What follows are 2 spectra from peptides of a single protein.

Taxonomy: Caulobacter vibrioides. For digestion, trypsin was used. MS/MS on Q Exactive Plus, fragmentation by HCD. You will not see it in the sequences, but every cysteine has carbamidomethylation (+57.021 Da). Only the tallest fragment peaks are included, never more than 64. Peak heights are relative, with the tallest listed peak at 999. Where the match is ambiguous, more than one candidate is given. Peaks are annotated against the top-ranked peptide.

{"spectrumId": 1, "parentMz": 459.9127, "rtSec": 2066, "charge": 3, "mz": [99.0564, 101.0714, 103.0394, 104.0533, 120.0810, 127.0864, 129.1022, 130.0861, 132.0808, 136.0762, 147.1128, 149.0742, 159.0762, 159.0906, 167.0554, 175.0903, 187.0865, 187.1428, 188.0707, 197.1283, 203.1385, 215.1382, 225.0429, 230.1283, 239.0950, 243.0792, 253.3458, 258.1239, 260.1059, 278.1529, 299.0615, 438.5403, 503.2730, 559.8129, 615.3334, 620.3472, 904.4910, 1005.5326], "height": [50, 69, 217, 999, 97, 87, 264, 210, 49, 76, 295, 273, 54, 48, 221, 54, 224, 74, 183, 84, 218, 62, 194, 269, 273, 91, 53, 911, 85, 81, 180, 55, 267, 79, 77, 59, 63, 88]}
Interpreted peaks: 147.1128 (y(1)+), 278.1529 (y(2)+), 620.3472 (y(5)+), 904.4910 (y(8)+), 1005.5326 (y(9)+), 503.2730 (y(9)++), 559.8129 (y(10)++), 260.1059 (b(2)+), 129.1022 (y(1)-H2O+), 130.0861 (y(1)-NH3+), 615.3334 (y(11)-NH3++), 243.0792 (b(2)-NH3+), 101.0714 (Imm-Q), 104.0533 (Imm-M)
Proposed sequence: MQITGNLKDVMK [very high, 99%]

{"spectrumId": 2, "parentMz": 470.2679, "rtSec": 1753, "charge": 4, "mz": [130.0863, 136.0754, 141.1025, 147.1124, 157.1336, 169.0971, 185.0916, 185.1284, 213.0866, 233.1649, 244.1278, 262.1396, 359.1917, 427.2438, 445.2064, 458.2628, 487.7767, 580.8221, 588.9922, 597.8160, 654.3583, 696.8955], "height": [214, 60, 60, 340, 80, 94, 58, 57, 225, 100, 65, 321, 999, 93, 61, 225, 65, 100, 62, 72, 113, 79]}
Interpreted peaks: 147.1124 (y(1)+), 262.1396 (y(2)+), 359.1917 (y(3)+), 458.2628 (y(4)+), 588.9922 (y(16)+++), 185.1284 (b(2)+), 580.8221 (b(11)++), 654.3583 (b(12)++), 130.0863 (y(1)-NH3+), 244.1278 (y(2)-H2O+), 157.1336 (a(2)+), 141.1025 (internal-PA-CO), 169.0971 (internal-PA), 185.0916 (internal-PD-CO), 213.0866 (internal-PD), 445.2064 (internal-PAEF)
Proposed sequence: LAKDHGLKPAEFIVPDK [very high, 99%]

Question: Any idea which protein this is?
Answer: Lon protease (lon, B8GX12).

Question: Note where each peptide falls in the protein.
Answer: LAKDHGLKPAEFIVPDK (506-522), MQITGNLKDVMK (619-630).

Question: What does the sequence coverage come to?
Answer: The protein has 799 residues and they cover 29 of them (4%).